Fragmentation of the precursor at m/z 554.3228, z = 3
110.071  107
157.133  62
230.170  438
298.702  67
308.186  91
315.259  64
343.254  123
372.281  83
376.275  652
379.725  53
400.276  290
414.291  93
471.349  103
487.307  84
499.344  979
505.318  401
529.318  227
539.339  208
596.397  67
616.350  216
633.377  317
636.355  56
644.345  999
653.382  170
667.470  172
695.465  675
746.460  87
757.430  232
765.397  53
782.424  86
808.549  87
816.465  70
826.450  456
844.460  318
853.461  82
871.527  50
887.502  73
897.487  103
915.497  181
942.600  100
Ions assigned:
376.28: y1 +K(tmt)
505.32: y2 +E
633.38: y3 +Q
746.46: y4 +L
343.25: b1 +(tmt)-L
414.29: b2 +A
529.32: b3 +D
644.35: b4 +D
757.43: b5 +L
844.46: b6 +S
915.50: b7 +A
487.31: y2-H2O
616.35: y3-NH3
308.19: y3-H2O 2+
887.50: y6-NH3
826.45: b6-H2O
897.49: b7-H2O
315.26: a1
816.47: a6
230.17: tag ion
Sequences that fit:
#1 (tmt)-LADDLSALQEK(tmt) | 99%
Precursor mass error: +1.0 ppm
Precursor neutral mass: 1659.947 Da
Residues the ladder does not order: none

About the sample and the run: Sample species: Sus scrofa domesticus. Experimental condition: material: lung tissue; tmt mix: control and hydrogen sulfide inhalation lung samples; fraction: fraction 4. Cleavage enzyme: trypsin. Fragment spectra were generated by HCD and measured on Orbitrap Fusion Lumos.